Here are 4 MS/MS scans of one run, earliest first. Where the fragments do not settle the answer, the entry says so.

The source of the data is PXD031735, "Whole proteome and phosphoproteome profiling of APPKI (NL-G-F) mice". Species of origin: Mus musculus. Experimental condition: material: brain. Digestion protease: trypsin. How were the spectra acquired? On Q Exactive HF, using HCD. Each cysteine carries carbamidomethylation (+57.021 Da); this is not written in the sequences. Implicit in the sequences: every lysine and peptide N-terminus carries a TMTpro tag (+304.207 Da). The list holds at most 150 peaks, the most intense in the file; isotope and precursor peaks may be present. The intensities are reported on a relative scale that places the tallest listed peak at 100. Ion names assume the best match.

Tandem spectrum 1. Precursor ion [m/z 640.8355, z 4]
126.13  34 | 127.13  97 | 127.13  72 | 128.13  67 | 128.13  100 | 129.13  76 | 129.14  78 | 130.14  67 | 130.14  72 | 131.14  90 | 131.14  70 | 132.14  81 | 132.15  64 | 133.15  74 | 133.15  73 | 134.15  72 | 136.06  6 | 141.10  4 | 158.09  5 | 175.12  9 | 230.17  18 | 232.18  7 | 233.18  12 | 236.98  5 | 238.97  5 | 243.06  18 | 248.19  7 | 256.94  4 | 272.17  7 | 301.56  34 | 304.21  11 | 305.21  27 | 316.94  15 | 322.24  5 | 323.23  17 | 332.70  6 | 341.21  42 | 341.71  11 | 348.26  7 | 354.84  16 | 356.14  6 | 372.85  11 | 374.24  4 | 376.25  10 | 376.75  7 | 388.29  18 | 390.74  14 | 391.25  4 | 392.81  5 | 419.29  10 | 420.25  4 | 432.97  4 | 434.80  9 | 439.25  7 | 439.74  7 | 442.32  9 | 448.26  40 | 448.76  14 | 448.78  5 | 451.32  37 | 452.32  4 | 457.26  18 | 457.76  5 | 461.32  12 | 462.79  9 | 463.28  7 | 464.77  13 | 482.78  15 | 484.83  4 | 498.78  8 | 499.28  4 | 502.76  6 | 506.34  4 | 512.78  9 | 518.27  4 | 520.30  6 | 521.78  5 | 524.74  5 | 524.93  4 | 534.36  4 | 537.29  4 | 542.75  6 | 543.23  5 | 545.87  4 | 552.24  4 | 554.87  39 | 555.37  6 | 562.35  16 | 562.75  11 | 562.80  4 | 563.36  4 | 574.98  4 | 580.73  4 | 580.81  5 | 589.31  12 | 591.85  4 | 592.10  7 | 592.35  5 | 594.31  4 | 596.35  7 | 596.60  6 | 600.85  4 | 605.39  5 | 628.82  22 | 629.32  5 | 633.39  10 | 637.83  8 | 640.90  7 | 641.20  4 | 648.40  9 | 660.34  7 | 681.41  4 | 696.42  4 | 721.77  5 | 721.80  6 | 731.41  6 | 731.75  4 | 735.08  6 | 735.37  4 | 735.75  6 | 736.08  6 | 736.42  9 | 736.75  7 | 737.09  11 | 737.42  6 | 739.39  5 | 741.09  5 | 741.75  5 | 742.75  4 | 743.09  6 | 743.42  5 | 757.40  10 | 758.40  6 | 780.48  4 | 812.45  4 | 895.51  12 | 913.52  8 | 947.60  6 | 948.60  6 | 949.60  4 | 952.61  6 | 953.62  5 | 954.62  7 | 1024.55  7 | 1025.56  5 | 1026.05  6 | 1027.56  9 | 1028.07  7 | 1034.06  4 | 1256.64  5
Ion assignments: 451.32: y1 | 442.32: y2++ | 506.34: y3++ | 554.87: y4++ | 461.32: b1 | 681.41: b3-H3PO4 | 341.21: b3-H3PO4++ | 780.48: b4-H3PO4 | 390.74: b4-H3PO4++ | 895.51: b5-H3PO4 | 448.26: b5-H3PO4++ | 1024.55: b6-H3PO4 | 512.78: b6-H3PO4++ | 594.31: b7-H3PO4++ | 305.21: tag ion | 126.13: reporter ion | 127.13: reporter ion | 127.13: reporter ion | 128.13: reporter ion | 128.13: reporter ion | 129.13: reporter ion | 129.14: reporter ion | 130.14: reporter ion | 130.14: reporter ion | 131.14: reporter ion | 131.14: reporter ion | 132.14: reporter ion | 132.15: reporter ion | 133.15: reporter ion | 133.15: reporter ion | 134.15: reporter ion | 341.71: b3-H3PO4++ isotope | 391.25: b4-H3PO4++ isotope | 448.76: b5-H3PO4++ isotope | 452.32: y1 isotope | 555.37: y4++ isotope | 1025.56: b6-H3PO4 isotope
Top candidate: RHT(ph)VDEYS(ph)PQKK 0.98
Organism: Mus musculus

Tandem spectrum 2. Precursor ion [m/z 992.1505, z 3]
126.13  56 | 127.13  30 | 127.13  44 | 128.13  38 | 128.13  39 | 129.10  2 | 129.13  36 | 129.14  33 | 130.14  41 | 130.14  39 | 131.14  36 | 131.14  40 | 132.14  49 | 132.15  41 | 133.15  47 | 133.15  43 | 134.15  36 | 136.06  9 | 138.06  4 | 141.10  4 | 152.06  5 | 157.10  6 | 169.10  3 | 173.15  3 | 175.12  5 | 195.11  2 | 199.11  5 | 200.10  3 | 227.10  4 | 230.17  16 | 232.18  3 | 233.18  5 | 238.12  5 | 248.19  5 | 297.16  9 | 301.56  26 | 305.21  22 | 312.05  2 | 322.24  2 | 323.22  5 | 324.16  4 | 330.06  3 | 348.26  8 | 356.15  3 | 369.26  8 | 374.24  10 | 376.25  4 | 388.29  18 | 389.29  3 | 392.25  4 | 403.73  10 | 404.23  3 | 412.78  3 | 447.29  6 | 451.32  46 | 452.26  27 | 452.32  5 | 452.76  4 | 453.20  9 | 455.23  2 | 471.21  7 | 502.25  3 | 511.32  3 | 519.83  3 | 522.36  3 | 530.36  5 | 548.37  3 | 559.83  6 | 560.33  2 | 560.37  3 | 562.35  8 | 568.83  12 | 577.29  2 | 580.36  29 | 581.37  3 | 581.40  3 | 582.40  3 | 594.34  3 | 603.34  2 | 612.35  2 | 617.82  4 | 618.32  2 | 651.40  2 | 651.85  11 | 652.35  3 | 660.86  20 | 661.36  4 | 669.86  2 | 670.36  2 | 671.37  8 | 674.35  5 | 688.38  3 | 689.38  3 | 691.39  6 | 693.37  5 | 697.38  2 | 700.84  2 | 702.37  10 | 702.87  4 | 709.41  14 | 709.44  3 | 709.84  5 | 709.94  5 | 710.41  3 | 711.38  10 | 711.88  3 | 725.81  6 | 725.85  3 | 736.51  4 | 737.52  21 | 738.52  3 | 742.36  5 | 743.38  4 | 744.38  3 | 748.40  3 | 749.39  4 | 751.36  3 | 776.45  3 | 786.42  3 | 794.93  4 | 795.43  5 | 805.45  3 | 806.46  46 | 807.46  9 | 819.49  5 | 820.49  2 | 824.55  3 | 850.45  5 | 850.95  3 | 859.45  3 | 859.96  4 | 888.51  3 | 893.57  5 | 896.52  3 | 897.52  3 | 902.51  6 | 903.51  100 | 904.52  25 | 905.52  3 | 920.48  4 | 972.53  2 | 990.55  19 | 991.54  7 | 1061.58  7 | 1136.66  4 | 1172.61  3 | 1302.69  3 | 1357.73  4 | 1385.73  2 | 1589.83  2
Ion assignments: 451.32: y1 | 580.36: y2 | 709.41: y3 | 806.46: y4 | 403.73: y4++ | 903.51: y5 | 452.26: y5++ | 990.55: y6 | 1061.58: y7 | 1357.73: y10 | 737.52: b1 | 369.26: b1++ | 824.55: b2 | 412.78: b2++ | 617.82: b5++ | 562.35: y2-H2O | 691.39: y3-H2O | 972.53: y6-H2O | 1172.61: y8-NH3 | 893.57: b3-H3PO4 | 447.29: b3-H3PO4++ | 511.32: b4-H3PO4++ | 1136.66: b5-H3PO4 | 568.83: b5-H3PO4++ | 709.84: b7-H3PO4++ | 141.10: internal PA-CO | 169.10: internal PA | 195.11: internal PP | 199.11: internal TP | 200.10: internal AQ | 227.10: internal PE | 297.16: internal PAQ | 324.16: internal PPE | 356.15: internal PEE | 453.20: internal PPEE | 455.23: internal PAQAS | 305.21: tag ion | 126.13: reporter ion | 127.13: reporter ion | 127.13: reporter ion | 128.13: reporter ion | 128.13: reporter ion | 129.13: reporter ion | 129.14: reporter ion | 130.14: reporter ion | 130.14: reporter ion | 131.14: reporter ion | 131.14: reporter ion | 132.14: reporter ion | 132.15: reporter ion | 133.15: reporter ion | 133.15: reporter ion | 134.15: reporter ion | 404.23: y4++ isotope | 452.32: y1 isotope | 452.76: y5++ isotope | 581.37: y2 isotope | 618.32: b5++ isotope | 738.52: b1 isotope | 807.46: y4 isotope | 904.52: y5 isotope | 905.52: y5 2nd isotope | 991.54: y6 isotope
Top candidate: KSS(ph)QDS(ph)DTPAQASPPEEK 0.80; or KSS(ph)QDSDT(ph)PAQASPPEEK 0.15
Organism: Mus musculus

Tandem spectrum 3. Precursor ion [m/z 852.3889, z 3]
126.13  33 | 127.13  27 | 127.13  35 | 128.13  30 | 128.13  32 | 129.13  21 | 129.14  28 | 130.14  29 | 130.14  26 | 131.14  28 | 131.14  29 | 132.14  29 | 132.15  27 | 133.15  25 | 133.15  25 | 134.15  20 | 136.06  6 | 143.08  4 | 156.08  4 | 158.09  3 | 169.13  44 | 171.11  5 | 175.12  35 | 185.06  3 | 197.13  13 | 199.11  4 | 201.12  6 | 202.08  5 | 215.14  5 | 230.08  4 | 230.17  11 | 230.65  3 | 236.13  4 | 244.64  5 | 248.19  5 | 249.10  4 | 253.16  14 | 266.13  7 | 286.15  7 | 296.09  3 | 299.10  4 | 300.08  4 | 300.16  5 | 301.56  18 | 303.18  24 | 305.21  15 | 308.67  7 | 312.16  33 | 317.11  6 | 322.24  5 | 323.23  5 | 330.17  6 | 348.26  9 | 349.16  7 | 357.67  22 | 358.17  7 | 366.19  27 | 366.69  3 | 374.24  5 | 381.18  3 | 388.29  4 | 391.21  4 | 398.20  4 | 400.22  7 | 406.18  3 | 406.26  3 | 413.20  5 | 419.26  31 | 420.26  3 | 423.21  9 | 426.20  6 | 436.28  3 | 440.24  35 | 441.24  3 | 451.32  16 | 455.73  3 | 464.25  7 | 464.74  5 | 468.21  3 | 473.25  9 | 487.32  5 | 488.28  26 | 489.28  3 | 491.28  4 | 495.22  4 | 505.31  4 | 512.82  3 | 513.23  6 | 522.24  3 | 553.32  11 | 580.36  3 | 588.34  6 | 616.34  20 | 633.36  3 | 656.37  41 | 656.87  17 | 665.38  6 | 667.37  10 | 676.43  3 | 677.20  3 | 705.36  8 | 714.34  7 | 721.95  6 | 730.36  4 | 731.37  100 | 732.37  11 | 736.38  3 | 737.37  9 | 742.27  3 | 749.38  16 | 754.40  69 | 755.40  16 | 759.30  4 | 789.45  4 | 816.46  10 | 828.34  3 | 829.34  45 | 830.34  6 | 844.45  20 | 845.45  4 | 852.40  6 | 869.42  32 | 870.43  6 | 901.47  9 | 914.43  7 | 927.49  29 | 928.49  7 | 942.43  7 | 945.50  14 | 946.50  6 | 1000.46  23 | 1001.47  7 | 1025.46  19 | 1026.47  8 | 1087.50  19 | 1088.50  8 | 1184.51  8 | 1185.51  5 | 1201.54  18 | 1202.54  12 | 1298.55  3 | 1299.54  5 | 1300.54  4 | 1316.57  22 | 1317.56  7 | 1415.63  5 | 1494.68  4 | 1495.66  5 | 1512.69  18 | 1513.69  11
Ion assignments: 175.12: y1 | 303.18: y2 | 440.24: y3 | 553.32: y4 | 667.37: y5 | 754.40: y6 | 869.42: y7 | 1000.46: y8 | 1087.50: y9 | 1201.54: y10 | 1316.57: y11 | 1415.63: y12 | 1512.69: y13 | 419.26: b1 | 829.34: b4 | 942.43: b5 | 158.09: y1-NH3 | 286.15: y2-NH3 | 423.21: y3-NH3 | 736.38: y6-H2O | 737.37: y6-NH3 | 1184.51: y10-NH3 | 1298.55: y11-H2O | 1299.54: y11-NH3 | 1494.68: y13-H2O | 1495.66: y13-NH3 | 488.28: b2-H3PO4 | 616.34: b3-H3PO4 | 731.37: b4-H3PO4 | 844.45: b5-H3PO4 | 945.50: b6-H3PO4 | 1025.46: b6-H2O | 914.43: a5 | 169.13: internal PV-CO | 171.11: internal TP-CO | 197.13: internal PV | 199.11: internal TP | 202.08: internal NS | 215.14: internal IT | 230.08: internal DN | 266.13: internal HQ | 299.10: internal DNS-H2O | 312.16: internal PVD | 317.11: internal DNS | 330.17: internal DIT | 413.20: internal TPVD | 426.20: internal PVDN | 513.23: internal PVDNS | 305.21: tag ion | 126.13: reporter ion | 127.13: reporter ion | 127.13: reporter ion | 128.13: reporter ion | 128.13: reporter ion | 129.13: reporter ion | 129.14: reporter ion | 130.14: reporter ion | 130.14: reporter ion | 131.14: reporter ion | 131.14: reporter ion | 132.14: reporter ion | 132.15: reporter ion | 133.15: reporter ion | 133.15: reporter ion | 134.15: reporter ion | 420.26: b1 isotope | 441.24: y3 isotope | 489.28: b2-H3PO4 isotope | 732.37: b4-H3PO4 isotope | 755.40: y6 isotope | 830.34: b4 isotope | 845.45: b5-H3PO4 isotope | 870.43: y7 isotope | 946.50: b6-H3PO4 isotope | 1001.47: y8 isotope | 1026.47: b6-H2O isotope | 1088.50: y9 isotope | 1185.51: y10-NH3 isotope | 1202.54: y10 isotope | 1300.54: y11-NH3 isotope | 1317.56: y11 isotope | 1513.69: y13 isotope
Top candidate: NS(ph)QDITPVDNSMDSNIHQR 0.99
Organism: Mus musculus

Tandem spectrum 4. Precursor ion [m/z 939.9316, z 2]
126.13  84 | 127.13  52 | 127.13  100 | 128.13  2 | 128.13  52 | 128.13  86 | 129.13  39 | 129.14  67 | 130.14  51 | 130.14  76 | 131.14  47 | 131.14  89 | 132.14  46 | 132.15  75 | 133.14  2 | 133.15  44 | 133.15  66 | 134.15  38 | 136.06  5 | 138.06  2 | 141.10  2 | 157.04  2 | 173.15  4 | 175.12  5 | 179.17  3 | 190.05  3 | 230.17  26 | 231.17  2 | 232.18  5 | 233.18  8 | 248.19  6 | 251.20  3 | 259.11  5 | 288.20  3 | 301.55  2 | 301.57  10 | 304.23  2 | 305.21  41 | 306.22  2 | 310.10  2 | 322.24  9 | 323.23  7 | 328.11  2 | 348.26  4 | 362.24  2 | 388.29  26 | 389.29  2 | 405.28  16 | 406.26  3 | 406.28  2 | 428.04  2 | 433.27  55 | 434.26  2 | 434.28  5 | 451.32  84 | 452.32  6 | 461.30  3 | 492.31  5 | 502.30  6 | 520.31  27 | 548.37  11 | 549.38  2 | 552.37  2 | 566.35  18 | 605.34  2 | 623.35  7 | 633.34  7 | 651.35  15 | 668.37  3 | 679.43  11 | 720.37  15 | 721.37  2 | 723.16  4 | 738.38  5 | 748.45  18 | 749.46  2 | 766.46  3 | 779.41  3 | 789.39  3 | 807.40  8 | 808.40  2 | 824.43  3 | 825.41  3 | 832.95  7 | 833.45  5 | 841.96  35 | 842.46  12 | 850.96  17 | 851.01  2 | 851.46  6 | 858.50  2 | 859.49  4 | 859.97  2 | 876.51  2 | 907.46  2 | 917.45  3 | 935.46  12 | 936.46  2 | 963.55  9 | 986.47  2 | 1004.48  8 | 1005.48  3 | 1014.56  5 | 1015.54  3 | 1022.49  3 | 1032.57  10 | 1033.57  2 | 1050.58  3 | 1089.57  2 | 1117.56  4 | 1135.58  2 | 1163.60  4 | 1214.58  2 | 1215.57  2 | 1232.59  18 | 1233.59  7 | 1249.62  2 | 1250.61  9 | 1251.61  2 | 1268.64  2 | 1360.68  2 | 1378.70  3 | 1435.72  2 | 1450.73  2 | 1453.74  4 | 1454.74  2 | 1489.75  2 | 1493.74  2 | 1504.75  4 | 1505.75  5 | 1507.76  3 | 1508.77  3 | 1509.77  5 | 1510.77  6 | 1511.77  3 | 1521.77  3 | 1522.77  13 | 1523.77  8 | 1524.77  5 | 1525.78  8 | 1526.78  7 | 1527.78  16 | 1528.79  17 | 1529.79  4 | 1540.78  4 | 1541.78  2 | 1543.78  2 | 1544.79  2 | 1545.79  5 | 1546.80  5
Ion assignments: 451.32: y1 | 566.35: y2 | 679.43: y3 | 433.27: b1 | 520.31: b2 | 651.35: b3 | 748.45: y4-H3PO4 | 876.51: y5-H3PO4 | 963.55: y6-H3PO4 | 502.30: b2-H2O | 633.34: b3-H2O | 720.37: b4-H3PO4 | 807.40: b5-H3PO4 | 935.46: b6-H3PO4 | 405.28: a1 | 492.31: a2 | 623.35: a3 | 305.21: tag ion | 126.13: reporter ion | 127.13: reporter ion | 127.13: reporter ion | 128.13: reporter ion | 128.13: reporter ion | 128.13: reporter ion | 129.13: reporter ion | 129.14: reporter ion | 130.14: reporter ion | 130.14: reporter ion | 131.14: reporter ion | 131.14: reporter ion | 132.14: reporter ion | 132.15: reporter ion | 133.14: reporter ion | 133.15: reporter ion | 133.15: reporter ion | 134.15: reporter ion | 306.22: tag ion isotope | 406.28: a1 isotope | 434.28: b1 isotope | 452.32: y1 isotope | 721.37: b4-H3PO4 isotope | 749.46: y4-H3PO4 isotope | 808.40: b5-H3PO4 isotope | 936.46: b6-H3PO4 isotope
Top candidate: QSMS(ph)SQS(ph)LDK 0.65; or QSMSS(ph)QS(ph)LDK 0.30
Organism: Mus musculus